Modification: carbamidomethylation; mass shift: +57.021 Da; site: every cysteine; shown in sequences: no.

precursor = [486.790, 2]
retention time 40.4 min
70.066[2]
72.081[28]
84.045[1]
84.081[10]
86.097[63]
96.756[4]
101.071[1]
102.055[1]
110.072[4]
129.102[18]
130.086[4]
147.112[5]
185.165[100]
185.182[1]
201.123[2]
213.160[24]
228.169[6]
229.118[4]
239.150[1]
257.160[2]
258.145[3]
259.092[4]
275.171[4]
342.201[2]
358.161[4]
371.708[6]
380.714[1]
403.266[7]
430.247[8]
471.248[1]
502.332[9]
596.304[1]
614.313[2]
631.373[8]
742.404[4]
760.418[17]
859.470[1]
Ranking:
- LVEEVKQK | high, 99%
Elemental formula: C43H77N11O14
Theoretical neutral mass: 971.5651 Da
Bond coverage: 7 of 7
Protein match: 10-formyltetrahydrofolate dehydrogenase (TRIADDRAFT_37496, B3RUH8)
Measured neutral mass: 971.565 Da
Stretches of unproven order: none
Peak labels: 72.081 (imm. V); 84.045 (imm. E-H2O); 84.081 (imm. K-NH3); 86.097 (imm. L/I); 101.071 (imm. Q); 102.055 (imm. E); 129.102 (y1-H2O); 130.086 (y1-NH3); 147.112 (y1); 185.165 (a2); 201.123 (internal VE-CO); 213.160 (b2); 228.169 (internal VK); 229.118 (internal VE); 257.160 (y2-H2O); 258.145 (y2-NH3); 259.092 (internal EE); 275.171 (y2); 342.201 (b3); 358.161 (internal VEE); 371.708 (y6-H2O++); 380.714 (y6++); 403.266 (y3); 430.247 (y7++); 471.248 (b4); 502.332 (y4); 631.373 (y5); 742.404 (y6-H2O); 760.418 (y6)

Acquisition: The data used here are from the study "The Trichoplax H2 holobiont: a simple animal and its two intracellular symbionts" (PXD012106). Biological source: Trichoplax sp. H2. Conditions of this sample: material: whole animals. Protein cleavage by trypsin. MS instrument: Q Exactive | fragmentation: HCD.